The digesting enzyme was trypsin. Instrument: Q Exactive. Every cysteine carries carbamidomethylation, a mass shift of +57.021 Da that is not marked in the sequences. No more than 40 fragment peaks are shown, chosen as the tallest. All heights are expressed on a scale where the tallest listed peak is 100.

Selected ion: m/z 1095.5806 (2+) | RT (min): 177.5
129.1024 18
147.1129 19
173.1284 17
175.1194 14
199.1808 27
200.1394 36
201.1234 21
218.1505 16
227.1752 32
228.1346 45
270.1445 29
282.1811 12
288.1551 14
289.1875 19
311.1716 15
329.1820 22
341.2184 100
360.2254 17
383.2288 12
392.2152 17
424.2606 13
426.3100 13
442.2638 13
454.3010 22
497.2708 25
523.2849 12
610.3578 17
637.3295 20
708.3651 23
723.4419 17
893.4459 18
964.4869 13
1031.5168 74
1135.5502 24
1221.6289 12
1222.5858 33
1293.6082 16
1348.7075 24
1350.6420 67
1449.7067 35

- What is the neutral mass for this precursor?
  (m/z − 1.00728) × 2 = 2189.147 Da.

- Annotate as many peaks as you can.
  129.1024	y1-H2O
147.1129	y1
199.1808	a2
200.1394	y2-H2O
201.1234	y2-NH3
218.1505	y2
227.1752	b2
228.1346	internal IN
270.1445	internal TSV-H2O
288.1551	internal TSV
289.1875	y3
311.1716	internal NIT-H2O
329.1820	internal NIT
341.2184	b3
360.2254	y4
426.3100	a4
442.2638	internal INIT
454.3010	b4
523.2849	y5
637.3295	y6
708.3651	y7
723.4419	b7-H2O
893.4459	y9
964.4869	y10
1135.5502	y12
1222.5858	y13
1293.6082	y14
1350.6420	y15
1449.7067	y16

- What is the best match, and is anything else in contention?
  IINITSVVGASGNAGQANYAAAK (0.99)

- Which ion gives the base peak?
  Identity of m/z 341.2184: b3 - the first 3 residues (IIN), charge 1+.

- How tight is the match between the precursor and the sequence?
  The calculated m/z comes out at 1095.5793, for an error of +1.2 ppm.

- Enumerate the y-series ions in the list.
  y1, y2, y3, y4, y5, y6, y7, y9, y10, y12, y13, y14, y15 and y16.